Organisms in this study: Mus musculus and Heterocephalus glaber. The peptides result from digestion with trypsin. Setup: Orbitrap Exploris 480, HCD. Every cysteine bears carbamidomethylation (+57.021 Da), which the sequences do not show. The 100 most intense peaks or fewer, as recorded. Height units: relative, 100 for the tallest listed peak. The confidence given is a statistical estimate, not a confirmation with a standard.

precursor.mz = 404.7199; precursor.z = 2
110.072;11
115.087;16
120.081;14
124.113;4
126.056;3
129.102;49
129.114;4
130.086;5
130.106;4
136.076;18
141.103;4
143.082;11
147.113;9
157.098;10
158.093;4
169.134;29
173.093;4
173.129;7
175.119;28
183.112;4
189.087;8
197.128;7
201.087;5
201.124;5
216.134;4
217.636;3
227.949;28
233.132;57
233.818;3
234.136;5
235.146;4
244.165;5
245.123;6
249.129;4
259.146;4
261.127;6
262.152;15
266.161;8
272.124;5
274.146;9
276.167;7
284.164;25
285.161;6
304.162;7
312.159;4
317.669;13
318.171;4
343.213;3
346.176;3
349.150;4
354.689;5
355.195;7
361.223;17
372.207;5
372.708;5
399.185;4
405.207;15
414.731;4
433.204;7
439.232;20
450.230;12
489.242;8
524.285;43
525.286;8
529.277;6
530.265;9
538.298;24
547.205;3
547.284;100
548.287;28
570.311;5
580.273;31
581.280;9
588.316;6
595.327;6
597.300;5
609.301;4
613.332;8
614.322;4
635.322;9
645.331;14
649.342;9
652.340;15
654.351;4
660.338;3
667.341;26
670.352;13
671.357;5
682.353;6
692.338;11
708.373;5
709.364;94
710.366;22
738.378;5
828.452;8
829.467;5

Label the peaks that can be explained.
175.119 [y1], 262.152 [y2], 361.223 [y3], 524.285 [y4], 652.340 [y5], 709.364 [y6], 157.098 [b2], 285.161 [b3], 547.284 [b5], 158.093 [y1-NH3], 245.123 [y2-NH3], 343.213 [y3-H2O], 635.322 [y5-NH3], 317.669 [y5-H2O 2+], 692.338 [y6-NH3], 346.176 [y6-H2O 2+], 529.277 [b5-H2O], 530.265 [b5-NH3], 129.102 [a2], 349.150 [int GQY], 129.114 [imm(R)], 136.076 [imm(Y)], 130.106 [a2 isotope], 318.171 [y5-H2O 2+ isotope], 525.286 [y4 isotope], 548.287 [b5 isotope], 710.366 [y6 isotope]

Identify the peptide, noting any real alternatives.
VGQYVSR
Match probability: 99%

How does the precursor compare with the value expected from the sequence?
Error in ppm: +1.7 (calculated m/z 404.7192).